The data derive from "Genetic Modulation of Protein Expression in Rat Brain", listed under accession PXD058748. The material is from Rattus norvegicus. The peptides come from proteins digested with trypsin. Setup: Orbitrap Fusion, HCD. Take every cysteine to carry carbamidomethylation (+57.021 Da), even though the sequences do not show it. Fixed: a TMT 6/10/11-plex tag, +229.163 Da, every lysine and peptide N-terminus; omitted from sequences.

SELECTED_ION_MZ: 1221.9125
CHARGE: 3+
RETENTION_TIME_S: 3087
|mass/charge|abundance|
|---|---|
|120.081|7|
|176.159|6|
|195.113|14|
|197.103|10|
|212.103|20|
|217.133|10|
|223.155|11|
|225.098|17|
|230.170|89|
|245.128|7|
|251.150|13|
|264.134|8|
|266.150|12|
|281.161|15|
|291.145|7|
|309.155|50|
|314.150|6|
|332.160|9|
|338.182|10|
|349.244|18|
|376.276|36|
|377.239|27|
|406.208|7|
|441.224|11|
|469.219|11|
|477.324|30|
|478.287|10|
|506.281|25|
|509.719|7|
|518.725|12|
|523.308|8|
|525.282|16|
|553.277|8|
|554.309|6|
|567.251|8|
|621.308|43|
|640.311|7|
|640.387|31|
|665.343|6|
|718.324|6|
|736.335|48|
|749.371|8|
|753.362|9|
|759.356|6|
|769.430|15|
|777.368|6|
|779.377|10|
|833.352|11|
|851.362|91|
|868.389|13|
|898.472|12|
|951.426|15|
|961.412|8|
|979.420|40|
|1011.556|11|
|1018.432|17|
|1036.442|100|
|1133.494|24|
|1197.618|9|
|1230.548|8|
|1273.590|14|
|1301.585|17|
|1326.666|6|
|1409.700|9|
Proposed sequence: FEDDDQGPPAPPNPFSHLM[Oxidation]EGELEEYTK
Match confidence: very strong
Also possible: none close
Formula: C157[13C]8H241N35[15N]2O55S | Calculated mass: 3662.7129 Da | Explained intensity: 87% | Bond coverage: 18 of 27 | Order not shown by the fragments: P11-M19, G21-E22
Assigned peaks: 376.28 is y1 | 477.32 is y2 | 640.39 is y3 | 769.43 is y4 | 898.47 is y5 | 1011.56 is y6 | 1197.62 is y8 | 1326.67 is y9 | 377.24 is b1 | 506.28 is b2 | 621.31 is b3 | 736.34 is b4 | 851.36 is b5 | 979.42 is b6 | 1036.44 is b7 | 1133.49 is b8 | 1230.55 is b9 | 1301.59 is b10 | 441.22 is y5-NH3²⁺ | 1409.70 is y10-CH4SO | 718.32 is b4-H2O | 833.35 is b5-H2O | 961.41 is b6-H2O | 1018.43 is b7-H2O | 349.24 is a1 | 478.29 is a2 | 951.43 is a6 | 1273.59 is a10 | 195.11 is internal-PP | 197.10 is internal-SH-CO | 212.10 is internal-PN | 217.13 is internal-PF-CO | 223.16 is internal-HL-CO | 225.10 is internal-SH | 245.13 is internal-PF | 251.15 is internal-HL | 266.15 is internal-PPA | 309.16 is internal-PPN | 314.15 is internal-PFS-H2O | 332.16 is internal-PFS | 338.18 is internal-SHL | 406.21 is internal-PPNP | 469.22 is internal-PFSH | 553.28 is internal-PPNPF | 640.31 is internal-PPNPFS | 120.08 is F immonium | 230.17 is cleaved tag